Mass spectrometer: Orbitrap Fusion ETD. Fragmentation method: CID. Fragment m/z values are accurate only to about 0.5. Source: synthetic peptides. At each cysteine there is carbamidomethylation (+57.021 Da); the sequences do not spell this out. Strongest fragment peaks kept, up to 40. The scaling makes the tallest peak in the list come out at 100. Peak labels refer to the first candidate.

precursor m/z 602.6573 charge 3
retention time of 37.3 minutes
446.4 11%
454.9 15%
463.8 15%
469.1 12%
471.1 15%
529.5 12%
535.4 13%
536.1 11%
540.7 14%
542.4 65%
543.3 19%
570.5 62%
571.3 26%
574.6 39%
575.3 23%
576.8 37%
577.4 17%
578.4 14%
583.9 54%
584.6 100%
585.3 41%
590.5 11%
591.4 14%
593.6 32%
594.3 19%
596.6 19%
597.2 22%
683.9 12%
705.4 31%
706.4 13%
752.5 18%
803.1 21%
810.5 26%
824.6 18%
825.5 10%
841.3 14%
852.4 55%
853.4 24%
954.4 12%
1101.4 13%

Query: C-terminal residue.
That is lysine (K).

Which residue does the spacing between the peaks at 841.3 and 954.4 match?
It works out to 113.1, which fits leucine or isoleucine (L/I) (residue mass 113.1).

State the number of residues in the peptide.
Its length is 16 residues.

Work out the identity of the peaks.
542.4 y5 | 705.4 y6 +Y | 852.4 y7 +F | 583.9 y10(2+) +NSL | 683.9 y12(2+) +IS | 752.5 y13(2+) +H | 803.1 y14(2+) +T | 841.3 b8 | 954.4 b9 +L | 1101.4 b10 +F | 543.3 y5+i | 706.4 y6+i | 853.4 y7+i

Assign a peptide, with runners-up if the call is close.
SNTHISNSLFYPLGKK, probability 99%

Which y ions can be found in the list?
y5, y6, y7, y10, y12, y13 and y14.